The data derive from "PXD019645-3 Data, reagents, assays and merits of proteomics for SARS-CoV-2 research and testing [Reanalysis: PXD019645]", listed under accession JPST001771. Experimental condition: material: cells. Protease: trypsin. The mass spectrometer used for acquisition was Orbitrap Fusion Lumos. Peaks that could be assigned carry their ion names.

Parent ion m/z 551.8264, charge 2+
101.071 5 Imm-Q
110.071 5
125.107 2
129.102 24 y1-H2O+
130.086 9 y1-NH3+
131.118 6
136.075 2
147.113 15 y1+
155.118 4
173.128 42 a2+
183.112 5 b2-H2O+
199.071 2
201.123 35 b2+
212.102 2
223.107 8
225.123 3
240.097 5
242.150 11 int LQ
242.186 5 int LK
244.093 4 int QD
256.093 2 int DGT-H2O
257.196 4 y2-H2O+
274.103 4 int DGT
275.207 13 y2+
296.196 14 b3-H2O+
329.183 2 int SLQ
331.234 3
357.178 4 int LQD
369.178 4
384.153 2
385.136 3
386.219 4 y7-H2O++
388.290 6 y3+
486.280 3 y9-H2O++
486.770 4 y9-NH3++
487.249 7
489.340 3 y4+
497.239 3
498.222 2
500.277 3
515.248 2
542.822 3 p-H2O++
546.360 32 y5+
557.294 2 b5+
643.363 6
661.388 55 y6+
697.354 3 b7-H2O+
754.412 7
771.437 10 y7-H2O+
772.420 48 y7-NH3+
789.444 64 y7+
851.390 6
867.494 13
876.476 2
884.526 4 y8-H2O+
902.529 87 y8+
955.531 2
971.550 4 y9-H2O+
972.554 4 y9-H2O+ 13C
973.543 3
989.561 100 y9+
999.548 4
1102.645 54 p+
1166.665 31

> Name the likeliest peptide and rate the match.
LSLQDGTLKK
Match probability: 0.99

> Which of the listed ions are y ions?
y1, y2, y3, y4, y5, y6, y7, y8 and y9.